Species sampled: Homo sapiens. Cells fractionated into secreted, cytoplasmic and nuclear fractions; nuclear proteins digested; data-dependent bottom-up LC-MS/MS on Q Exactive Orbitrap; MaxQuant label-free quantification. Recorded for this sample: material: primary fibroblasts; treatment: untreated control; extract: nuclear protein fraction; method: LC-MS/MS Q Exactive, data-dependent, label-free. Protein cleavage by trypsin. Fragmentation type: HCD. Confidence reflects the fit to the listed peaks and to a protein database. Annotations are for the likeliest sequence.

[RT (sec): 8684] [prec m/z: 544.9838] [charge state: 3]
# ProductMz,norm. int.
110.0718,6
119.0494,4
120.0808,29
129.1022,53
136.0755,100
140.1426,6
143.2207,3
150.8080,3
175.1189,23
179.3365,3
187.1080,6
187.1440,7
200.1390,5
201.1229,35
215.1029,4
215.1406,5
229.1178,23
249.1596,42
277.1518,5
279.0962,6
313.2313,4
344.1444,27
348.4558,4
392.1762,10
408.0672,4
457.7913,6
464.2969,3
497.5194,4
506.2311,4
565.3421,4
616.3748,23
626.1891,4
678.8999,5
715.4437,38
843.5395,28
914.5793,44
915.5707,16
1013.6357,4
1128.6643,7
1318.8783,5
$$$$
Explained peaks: 175.1189 y1 +R | 616.3748 y5 | 715.4437 y6 +V | 843.5395 y7 +K | 914.5793 y8 +A | 457.7913 y8^2 | 1013.6357 y9 +V | 1128.6643 y10 +D | 678.8999 y12^2 +DI | 277.1518 b2 +LY | 392.1762 b3 +D | 249.1596 a2 | 187.1080 int DV-28 | 200.1390 int AK | 201.1229 int DI-28 | 215.1029 int DV | 229.1178 int DI | 279.0962 int YD | 344.1444 int DID | 136.0755 imm Y
Plausible peptides: {"LYDIDVAKVNTLIR": 0.99}
Modified residues: none | Elemental formula: C74H125N19O22 | Mass error: +3.0 ppm | Matched intensity: 72% | Cleavages seen: 9 of 13 | Source protein: Large ribosomal subunit protein uL23 (RPL23A, P62750) | Organism: Homo sapiens | Measured neutral mass: 1631.930 Da